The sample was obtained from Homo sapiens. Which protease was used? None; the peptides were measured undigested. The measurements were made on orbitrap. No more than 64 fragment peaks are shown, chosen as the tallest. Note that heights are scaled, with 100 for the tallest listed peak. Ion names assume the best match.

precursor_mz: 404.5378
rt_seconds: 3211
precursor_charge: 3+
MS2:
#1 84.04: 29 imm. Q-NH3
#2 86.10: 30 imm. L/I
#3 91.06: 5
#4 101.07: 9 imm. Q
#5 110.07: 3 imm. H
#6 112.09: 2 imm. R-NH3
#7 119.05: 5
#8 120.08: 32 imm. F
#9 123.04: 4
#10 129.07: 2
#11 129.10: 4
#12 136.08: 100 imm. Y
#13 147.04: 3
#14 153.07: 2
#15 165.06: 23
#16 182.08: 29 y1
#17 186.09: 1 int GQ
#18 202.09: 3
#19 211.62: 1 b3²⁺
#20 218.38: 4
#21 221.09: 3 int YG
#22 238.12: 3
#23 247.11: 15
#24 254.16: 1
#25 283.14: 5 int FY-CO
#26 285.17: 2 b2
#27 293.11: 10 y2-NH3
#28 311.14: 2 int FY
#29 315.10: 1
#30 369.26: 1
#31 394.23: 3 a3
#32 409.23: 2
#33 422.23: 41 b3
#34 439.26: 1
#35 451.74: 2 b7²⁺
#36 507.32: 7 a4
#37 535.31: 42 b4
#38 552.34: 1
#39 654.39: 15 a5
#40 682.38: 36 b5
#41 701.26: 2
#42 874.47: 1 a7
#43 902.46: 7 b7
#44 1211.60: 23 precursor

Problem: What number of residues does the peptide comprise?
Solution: 9 residues long.

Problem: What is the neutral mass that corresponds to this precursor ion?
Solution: The m/z less the proton mass (1.00728), all multiplied by 3, is 1210.592 Da.

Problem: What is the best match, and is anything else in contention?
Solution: RQHLFYGQY (very strong, 99%)

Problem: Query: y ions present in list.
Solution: y1.

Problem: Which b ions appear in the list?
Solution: b2, b3, b4, b5 and b7.

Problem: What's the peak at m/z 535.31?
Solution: The ion observed at m/z 535.31 is b4. It represents the first 4 residues (RQHL), charge 1+.